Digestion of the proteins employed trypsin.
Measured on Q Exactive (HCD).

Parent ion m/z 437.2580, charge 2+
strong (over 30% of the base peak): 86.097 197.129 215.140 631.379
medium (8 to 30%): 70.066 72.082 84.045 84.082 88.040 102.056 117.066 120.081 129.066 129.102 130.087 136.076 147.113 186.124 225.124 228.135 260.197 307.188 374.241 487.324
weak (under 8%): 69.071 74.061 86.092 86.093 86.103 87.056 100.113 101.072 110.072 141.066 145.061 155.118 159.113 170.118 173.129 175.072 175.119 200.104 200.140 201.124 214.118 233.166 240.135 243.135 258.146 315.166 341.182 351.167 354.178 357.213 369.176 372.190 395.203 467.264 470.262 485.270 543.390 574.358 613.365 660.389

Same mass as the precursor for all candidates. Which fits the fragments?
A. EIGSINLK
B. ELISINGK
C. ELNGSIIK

The answer is EIGSINLK, option A.

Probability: 0.99
Peak labels: {"84.045": "E-H2O immonium", "84.082": "K-NH3 immonium", "86.097": "L/I immonium", "87.056": "N immonium", "102.056": "a1", "117.066": "internal GS-CO", "129.102": "y1-H2O", "130.087": "y1-NH3", "145.061": "internal GS", "147.113": "y1", "173.129": "internal SI-CO", "200.140": "internal IN-CO", "201.124": "internal SI", "215.140": "a2", "225.124": "b2-H2O", "228.135": "internal IN", "240.135": "internal IGS-H2O", "243.135": "b2", "258.146": "internal IGS", "260.197": "y2", "307.188": "y6-H2O²⁺", "315.166": "internal SIN", "357.213": "y3-NH3", "369.176": "b4-H2O", "372.190": "internal GSIN", "374.241": "y3", "487.324": "y4", "574.358": "y5", "613.365": "y6-H2O", "631.379": "y6"}